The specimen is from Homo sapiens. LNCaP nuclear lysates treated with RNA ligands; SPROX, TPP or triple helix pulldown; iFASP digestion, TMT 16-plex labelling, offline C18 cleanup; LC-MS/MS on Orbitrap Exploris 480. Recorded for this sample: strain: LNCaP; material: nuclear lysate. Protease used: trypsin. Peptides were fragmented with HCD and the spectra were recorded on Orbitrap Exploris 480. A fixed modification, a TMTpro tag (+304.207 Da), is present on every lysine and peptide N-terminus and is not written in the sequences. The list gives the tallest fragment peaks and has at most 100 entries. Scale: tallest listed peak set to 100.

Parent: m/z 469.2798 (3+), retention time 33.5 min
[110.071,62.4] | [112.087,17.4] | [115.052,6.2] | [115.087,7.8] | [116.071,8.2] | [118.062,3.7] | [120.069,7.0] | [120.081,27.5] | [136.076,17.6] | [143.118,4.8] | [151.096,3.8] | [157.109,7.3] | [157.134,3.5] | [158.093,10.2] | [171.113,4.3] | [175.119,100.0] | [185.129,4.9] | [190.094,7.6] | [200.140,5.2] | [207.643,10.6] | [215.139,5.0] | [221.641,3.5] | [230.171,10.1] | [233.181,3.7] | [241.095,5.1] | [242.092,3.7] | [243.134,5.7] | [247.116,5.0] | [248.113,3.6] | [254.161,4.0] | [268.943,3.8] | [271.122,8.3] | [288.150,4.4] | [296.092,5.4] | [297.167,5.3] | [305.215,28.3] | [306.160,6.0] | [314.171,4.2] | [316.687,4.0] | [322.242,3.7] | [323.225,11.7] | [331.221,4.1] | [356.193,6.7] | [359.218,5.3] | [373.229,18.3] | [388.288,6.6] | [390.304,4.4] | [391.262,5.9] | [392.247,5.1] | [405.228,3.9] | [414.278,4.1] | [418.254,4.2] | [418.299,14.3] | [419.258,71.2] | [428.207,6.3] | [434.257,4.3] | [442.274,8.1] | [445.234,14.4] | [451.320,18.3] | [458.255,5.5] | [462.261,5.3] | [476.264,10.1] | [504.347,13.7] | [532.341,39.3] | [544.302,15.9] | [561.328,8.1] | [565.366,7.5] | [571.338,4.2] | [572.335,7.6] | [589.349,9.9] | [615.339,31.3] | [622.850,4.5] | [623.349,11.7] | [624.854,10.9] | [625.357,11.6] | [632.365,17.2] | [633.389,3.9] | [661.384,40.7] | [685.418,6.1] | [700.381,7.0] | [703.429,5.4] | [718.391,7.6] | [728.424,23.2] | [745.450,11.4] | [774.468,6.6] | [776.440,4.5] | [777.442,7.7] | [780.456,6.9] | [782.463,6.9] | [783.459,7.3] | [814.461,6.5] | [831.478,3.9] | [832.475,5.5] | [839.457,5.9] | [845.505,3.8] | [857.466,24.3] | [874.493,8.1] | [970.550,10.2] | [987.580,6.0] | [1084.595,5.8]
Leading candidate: NIELAVMRR (confidence 99%)
Theoretical neutral mass: 1404.8196 Da
Explained intensity: 54%
Bond coverage: 8 of 8
Protein: Proteasome subunit alpha type-7 (PSMA7, O14818)
Observed mass: 1404.818 Da
Order taken from the database: none
Fragment annotation: immonium R-17 (112.087), internal AV-28 (143.118), y1-18 (157.109), internal LA-28 (157.134), y1-17 (158.093), internal AV (171.113), y1 (175.119), internal LA (185.129), internal IE-28 (215.139), internal IE (243.134), internal MR (288.150), whole tag (305.215), internal ELA (314.171), y5(2+) (316.687), y2 (331.221), y6(2+) (373.229), a1 (391.262), b1 (419.258), y3-17 (445.234), internal AVMR (458.255), y3 (462.261), a2 (504.347), b2 (532.341), y4-17 (544.302), y4 (561.328), y5-17 (615.339), y5 (632.365), a3 (633.389), b3 (661.384), y6-17 (728.424), y6 (745.450), b4 (774.468), b5 (845.505), y7-17 (857.466), y7 (874.493), y8-17 (970.550), y8 (987.580)